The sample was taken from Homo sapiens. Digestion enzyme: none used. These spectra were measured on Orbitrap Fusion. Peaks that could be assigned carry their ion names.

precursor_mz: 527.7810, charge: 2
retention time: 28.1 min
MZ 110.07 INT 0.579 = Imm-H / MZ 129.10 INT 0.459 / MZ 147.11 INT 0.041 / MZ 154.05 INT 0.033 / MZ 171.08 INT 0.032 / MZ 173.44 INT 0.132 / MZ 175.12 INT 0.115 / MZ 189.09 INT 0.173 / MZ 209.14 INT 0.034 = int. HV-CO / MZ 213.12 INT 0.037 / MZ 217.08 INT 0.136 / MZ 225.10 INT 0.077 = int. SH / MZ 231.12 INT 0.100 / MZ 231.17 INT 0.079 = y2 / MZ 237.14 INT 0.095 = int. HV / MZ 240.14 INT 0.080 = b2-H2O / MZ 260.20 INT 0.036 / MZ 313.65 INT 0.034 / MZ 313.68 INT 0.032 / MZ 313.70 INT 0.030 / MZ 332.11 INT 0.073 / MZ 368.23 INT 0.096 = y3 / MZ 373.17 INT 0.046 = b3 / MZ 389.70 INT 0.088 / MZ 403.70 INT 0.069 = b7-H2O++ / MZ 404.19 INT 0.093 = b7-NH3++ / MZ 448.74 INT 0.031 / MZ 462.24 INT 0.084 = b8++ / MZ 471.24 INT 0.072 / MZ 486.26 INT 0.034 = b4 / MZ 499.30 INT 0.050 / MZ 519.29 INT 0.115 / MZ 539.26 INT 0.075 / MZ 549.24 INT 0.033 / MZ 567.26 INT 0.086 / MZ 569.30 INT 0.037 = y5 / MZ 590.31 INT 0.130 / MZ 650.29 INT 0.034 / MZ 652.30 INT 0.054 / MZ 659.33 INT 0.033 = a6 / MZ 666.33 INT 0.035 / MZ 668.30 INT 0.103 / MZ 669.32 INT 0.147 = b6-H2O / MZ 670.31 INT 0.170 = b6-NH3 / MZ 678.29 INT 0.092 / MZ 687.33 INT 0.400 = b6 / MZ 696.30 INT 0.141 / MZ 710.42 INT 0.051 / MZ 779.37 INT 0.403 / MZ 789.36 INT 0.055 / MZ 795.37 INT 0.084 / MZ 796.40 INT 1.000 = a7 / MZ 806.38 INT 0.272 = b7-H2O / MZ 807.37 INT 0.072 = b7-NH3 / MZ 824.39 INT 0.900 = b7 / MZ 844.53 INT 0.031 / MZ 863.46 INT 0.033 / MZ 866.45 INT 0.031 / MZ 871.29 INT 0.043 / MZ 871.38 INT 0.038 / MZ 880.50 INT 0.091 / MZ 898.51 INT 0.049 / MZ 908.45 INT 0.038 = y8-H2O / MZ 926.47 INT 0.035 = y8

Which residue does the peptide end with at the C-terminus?
Leucine or isoleucine [L/I].

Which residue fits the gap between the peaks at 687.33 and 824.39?
The observed gap, 137.06, agrees with the residue mass of histidine (H), 137.06.

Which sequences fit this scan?
1. KEDINSHVI (near certain)

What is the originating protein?
Coiled-coil domain-containing protein 186 (CCDC186, Q7Z3E2), residues 382 to 390.